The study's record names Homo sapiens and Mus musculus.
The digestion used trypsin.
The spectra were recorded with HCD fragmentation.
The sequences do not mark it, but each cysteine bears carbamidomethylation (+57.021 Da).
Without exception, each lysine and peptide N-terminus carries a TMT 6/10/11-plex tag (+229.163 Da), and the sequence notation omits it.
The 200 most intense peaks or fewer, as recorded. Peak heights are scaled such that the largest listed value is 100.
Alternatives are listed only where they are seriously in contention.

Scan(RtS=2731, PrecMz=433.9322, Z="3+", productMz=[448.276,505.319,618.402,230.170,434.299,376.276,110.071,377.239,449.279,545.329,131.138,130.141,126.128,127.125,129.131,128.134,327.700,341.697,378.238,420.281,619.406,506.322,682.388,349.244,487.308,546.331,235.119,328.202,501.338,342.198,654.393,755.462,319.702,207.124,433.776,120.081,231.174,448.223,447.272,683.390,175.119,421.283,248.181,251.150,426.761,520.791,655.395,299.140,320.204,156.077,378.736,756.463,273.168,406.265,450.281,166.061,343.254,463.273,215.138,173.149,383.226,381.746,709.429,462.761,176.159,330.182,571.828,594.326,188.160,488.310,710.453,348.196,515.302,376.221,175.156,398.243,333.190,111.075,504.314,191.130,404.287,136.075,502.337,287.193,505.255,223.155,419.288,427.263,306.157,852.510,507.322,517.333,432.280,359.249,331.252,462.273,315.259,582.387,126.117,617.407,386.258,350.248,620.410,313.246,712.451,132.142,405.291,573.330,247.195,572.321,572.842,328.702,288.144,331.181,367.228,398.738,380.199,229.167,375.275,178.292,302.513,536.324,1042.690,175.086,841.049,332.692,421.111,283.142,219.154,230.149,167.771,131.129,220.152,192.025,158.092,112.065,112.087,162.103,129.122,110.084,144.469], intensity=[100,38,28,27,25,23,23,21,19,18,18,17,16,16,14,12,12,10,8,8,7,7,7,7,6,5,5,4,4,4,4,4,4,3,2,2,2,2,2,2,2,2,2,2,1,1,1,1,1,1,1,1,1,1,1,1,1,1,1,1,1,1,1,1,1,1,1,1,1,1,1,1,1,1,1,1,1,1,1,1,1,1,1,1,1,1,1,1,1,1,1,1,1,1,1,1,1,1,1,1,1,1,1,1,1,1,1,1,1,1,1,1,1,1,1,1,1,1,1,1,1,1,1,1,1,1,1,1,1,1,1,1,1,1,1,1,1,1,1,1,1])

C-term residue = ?
K (lysine).

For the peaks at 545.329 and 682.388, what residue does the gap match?
A difference of 137.059 is observed; it matches histidine (H), residue mass 137.059.

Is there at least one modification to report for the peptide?
The answer is no.

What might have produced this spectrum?
1. FAPHLEK, firm, 99%

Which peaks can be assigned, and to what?
376.28 y1, 505.32 y2, 618.40 y3, 755.46 y4, 852.51 y5, 426.76 y5²⁺, 377.24 b1, 448.28 b2, 545.33 b3, 682.39 b4, 341.70 b4²⁺, 398.24 b5²⁺, 462.76 b6²⁺, 359.25 y1-NH3, 487.31 y2-H2O, 332.69 b4-H2O²⁺, 349.24 a1, 420.28 a2, 517.33 a3, 654.39 a4, 207.12 internal PH-CO, 223.16 internal HL-CO, 235.12 internal PH, 251.15 internal HL, 306.16 internal APH, 110.07 immonium H, 120.08 immonium F, 230.17 cleaved tag, 126.12 tag reporter, 126.13 tag reporter, 127.13 tag reporter, 128.13 tag reporter, 129.13 tag reporter, 130.14 tag reporter, 131.14 tag reporter, 111.08 immonium H iso1, 132.14 tag reporter iso1, 231.17 cleaved tag iso1, 342.20 b4²⁺ iso1, 350.25 a1 iso1, 421.28 a2 iso1, 427.26 y5²⁺ iso1, 449.28 b2 iso1, 450.28 b2 iso2, 488.31 y2-H2O iso1, 506.32 y2 iso1, 507.32 y2 iso2, 546.33 b3 iso1, 619.41 y3 iso1, 620.41 y3 iso2, 655.40 a4 iso1, 683.39 b4 iso1, 756.46 y4 iso1

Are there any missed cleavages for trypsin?
The peptide contains none.

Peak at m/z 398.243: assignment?
What appears at m/z 398.243 is b5²⁺, namely the first 5 residues (FAPHL), charge 2+.

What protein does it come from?
Ataxin-7-like protein 3 (ATXN7L3, Q14CW9, Homo sapiens), residues 98 to 104; number of other genes with the same peptide: 1.

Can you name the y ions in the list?
y1, y2, y3, y4 and y5.